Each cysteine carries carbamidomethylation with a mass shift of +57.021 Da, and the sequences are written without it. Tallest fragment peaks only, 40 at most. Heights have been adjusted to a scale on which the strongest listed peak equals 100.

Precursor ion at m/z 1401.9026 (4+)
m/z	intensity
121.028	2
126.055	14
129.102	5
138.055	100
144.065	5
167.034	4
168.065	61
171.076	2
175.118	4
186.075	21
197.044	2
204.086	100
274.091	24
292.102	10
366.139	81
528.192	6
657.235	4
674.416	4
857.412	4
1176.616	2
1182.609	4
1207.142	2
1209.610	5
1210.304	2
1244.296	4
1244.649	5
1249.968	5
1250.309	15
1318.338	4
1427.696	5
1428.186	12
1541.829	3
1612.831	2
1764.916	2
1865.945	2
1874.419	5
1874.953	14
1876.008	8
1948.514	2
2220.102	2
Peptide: unknown
Measured neutral mass: 5603.581 Da

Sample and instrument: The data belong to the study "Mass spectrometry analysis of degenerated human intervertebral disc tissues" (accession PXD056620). The biological material was derived from Homo sapiens. FFPE sections lysed in SDS/TEAB, sonicated, S-Trap trypsin digestion, R3 desalting; nanoLC (UltiMate 3000) on Q Exactive HF Orbitrap, DDA, label-free. Conditions of this sample: material: intervertebral disc; clinical group: degenerative disc disease. For digestion, trypsin was used. Measured on Q Exactive HF (HCD).